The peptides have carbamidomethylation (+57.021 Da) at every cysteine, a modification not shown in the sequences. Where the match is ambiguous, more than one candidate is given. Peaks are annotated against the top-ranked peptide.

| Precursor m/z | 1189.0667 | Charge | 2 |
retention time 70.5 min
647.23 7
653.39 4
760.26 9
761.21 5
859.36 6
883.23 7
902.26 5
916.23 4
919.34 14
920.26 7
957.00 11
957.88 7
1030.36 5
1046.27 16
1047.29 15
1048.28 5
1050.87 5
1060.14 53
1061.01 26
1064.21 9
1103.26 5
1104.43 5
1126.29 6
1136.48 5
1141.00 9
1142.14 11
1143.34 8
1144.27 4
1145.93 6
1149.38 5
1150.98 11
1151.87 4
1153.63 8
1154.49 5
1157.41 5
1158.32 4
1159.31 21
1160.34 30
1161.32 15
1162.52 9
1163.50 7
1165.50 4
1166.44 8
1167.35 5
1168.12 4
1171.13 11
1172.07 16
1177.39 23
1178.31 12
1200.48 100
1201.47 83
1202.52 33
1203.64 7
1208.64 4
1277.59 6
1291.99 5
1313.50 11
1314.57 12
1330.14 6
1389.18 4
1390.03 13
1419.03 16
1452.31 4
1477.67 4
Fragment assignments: {"647.23": "y6+", "760.26": "y7+", "859.36": "y8+", "1200.48": "y11+", "1313.50": "y12+", "1060.14": "y19++", "1064.21": "b9+", "1177.39": "b10+", "883.23": "b8-H2O+", "1046.27": "b9-H2O+", "1159.31": "b10-H2O+", "1160.34": "b10-NH3+", "1149.38": "a10+", "761.21": "y7+ isotope", "1161.32": "b10-NH3+ isotope", "1178.31": "b10+ isotope", "1201.47": "y11+ isotope"}
Proposed peptides:
* EEPNTSDQYLPPFVIVDDNGK (90%)
Modifications: none
Formula: C105H157N25O38
Calculated mass: 2376.1121 Da
Mass error: +2.8 ppm
Share of listed intensity explained: 52%
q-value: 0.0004
Stretches of unproven order: P3-Y9, P11-F13, V16-K21

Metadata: Digestion enzyme: trypsin. Precursor fragmentation: CID. Fragment tolerance: 0.5 m/z.